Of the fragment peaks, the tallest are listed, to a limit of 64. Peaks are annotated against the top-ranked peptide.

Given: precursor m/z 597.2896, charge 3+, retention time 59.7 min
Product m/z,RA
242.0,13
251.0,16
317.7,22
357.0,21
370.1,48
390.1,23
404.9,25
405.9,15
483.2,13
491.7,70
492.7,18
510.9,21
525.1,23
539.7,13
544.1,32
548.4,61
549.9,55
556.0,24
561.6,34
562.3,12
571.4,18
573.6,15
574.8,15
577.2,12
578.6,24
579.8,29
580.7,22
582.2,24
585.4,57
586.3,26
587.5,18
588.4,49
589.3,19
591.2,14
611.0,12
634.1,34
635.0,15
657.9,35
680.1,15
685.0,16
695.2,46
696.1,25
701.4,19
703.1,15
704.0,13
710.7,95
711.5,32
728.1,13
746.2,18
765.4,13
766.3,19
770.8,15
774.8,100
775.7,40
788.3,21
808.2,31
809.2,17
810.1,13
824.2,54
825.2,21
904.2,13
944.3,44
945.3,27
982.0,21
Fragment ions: {"b_3": 242.0, "b_5": 370.1, "y_3": 390.1, "b_9^2+": 404.9, "y_8^2+": 491.7, "y_9^2+": 548.4, "b_7": 582.2, "p-H2O^3+": 591.2, "b_8": 695.2, "b_8 M+1": 696.1, "y_12^2+": 710.7, "y_13^2+": 746.2, "y_14^2+": 774.8, "b_16^2+ or b_9": 808.2, "y_15^2+": 824.2}
Ranked matches: {"AAVGAPDILGDC(cam)P(ox)FSQR": "50%"}

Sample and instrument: Proteins were cut into peptides with trypsin. Method used for fragmentation: CID. Low-resolution MS/MS; allow 0.5 m/z on fragment masses.